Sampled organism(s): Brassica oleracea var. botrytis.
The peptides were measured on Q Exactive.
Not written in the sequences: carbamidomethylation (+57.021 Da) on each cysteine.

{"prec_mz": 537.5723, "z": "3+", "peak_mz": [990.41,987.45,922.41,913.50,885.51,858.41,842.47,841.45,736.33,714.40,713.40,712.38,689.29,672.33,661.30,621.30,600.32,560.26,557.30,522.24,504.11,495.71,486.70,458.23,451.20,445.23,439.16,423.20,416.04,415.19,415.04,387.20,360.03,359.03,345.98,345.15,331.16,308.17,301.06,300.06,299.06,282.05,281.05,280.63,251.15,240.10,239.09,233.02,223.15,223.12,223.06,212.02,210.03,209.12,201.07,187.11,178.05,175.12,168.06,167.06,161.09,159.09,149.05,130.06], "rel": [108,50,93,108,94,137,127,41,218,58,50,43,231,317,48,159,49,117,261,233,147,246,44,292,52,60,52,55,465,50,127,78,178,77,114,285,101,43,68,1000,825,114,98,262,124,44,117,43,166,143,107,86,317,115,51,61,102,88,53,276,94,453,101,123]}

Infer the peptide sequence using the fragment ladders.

With a charge of 3+, the precursor at m/z 537.5723 amounts to 1609.695 Da as a neutral molecule.

y series read C-terminus first; origin at water plus a proton (19.018):
y1 175.12: +156.10 = R
y3 451.20: +276.08 = possibly E + M(+15.99) (order not shown)
y4 522.24: +71.04 = A
y5 621.30: +99.06 = V
y6 736.33: +115.03 = D
y7 922.41: +186.08 = W
The gap from the last y ion to the whole peptide (MH+) is 688.29, which corresponds to an unassigned stretch

b series, read from the N-terminus, starting from a proton (1.007):
b2 251.15: +250.14 = possibly H + L/I (order not shown)
b3 308.17: +57.02 = G
b4 445.23: +137.06 = H
b5 560.26: +115.03 = D
b6 689.29: +129.03 = E
b8 990.41: +301.12 = possibly D + W (order not shown)

Partial sequence: [250.14]GHDEWDVA[276.08]R.

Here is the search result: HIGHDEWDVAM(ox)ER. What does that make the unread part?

250.14 Da is HI, whose residues add up to 250.143.
276.08 Da is M(ox)E, whose residues add up to 276.078.
The whole peptide comes to 1609.694 Da, against 1609.695 measured.

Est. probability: 0.99
Assignments: 159.09 W immonium, 175.12 y1, 223.12 b4++, 223.15 a2, 251.15 b2, 280.63 b5++, 308.17 b3, 345.15 b6++, 387.20 y3-CH4SO, 423.20 int. IGHD, 439.16 int. GHDE, 445.23 b4, 451.20 y3, 458.23 y4-CH4SO, 486.70 b8-H2O++, 495.71 b8++, 522.24 y4, 557.30 y5-CH4SO, 560.26 b5, 621.30 y5, 661.30 a6, 672.33 y6-CH4SO, 689.29 b6, 736.33 y6, 858.41 y7-CH4SO, 922.41 y7, 987.45 y8-CH4SO, 990.41 b8